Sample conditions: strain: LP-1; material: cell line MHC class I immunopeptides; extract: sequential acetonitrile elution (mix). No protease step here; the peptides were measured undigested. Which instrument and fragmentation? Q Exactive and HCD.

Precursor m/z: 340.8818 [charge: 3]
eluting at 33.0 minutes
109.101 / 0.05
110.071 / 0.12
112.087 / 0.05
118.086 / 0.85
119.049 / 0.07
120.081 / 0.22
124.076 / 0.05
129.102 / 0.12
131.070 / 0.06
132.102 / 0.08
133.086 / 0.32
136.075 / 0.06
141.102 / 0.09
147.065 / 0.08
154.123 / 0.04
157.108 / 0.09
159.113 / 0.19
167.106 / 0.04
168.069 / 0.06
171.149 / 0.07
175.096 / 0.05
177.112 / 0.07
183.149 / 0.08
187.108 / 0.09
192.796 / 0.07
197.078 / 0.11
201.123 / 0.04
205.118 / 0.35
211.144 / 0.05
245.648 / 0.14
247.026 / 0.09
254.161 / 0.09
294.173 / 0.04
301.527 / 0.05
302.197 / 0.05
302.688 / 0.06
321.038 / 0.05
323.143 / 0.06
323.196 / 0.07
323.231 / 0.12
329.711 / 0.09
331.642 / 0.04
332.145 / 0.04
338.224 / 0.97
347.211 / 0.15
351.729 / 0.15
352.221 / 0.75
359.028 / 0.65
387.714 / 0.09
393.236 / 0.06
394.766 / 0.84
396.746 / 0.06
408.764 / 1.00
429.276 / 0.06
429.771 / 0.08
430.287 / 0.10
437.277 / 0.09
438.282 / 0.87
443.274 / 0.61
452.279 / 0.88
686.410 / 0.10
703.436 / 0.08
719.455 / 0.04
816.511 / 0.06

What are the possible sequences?
RPRPPVLSV (very high)

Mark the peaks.
408.764	b7²⁺
452.279	b8²⁺
118.086	y1
352.221	b6²⁺
443.274	b8-H2O²⁺
205.118	y2
245.648	b4-NH3²⁺
686.410	b6-NH3
254.161	b2
187.108	y2-H2O
703.436	b6
393.236	b3-NH3
302.688	b5²⁺
112.087	imm R-NH3
294.173	b5-NH3²⁺
201.123	internal LS